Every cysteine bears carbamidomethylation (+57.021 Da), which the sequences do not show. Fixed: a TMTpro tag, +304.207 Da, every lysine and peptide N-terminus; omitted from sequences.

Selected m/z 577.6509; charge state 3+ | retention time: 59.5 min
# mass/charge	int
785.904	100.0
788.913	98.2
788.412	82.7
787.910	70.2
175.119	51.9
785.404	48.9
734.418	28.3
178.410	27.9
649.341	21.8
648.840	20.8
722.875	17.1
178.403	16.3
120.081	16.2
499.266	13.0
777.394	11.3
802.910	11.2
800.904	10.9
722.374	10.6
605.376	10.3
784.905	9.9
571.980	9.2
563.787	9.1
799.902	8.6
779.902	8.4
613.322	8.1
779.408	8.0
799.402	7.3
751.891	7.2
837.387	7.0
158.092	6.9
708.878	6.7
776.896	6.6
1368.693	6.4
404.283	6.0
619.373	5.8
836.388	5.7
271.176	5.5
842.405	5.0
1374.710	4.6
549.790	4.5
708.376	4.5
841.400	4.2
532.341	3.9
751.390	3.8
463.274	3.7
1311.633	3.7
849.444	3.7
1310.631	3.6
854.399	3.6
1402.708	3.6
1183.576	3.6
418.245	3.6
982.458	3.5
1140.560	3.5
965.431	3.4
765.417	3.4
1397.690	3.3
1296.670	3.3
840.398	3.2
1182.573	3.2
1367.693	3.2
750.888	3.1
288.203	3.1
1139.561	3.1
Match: VQSLQDEVAFLR + a sodium ion in place of a proton (+21.982 Da) (site open) [fairly confident, 90%]
From protein: Neurofilament medium polypeptide (NEFM, P07197)
Species: Homo sapiens
Peak assignments:
mz,ion
120.081,Imm-F
158.092,y1-NH3
175.119,y1
271.176,y2-NH3
288.203,y2
404.283,b1
418.245,y3-NH3
532.341,b2
571.980,precursor-NH3(3+)
605.376,y5
619.373,b3
734.418,y6
854.399,y7-NH3
982.458,y8-NH3
1182.573,y10-NH3
1183.576,y10-NH3+i
1296.670,b9
1310.631,y11-NH3
1311.633,y11-NH3+i

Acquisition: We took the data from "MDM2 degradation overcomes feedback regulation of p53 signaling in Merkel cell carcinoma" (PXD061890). Species sampled: Homo sapiens. Enzyme used for proteolysis: trypsin. The instrument was Orbitrap Fusion Lumos, and the fragmentation method was HCD.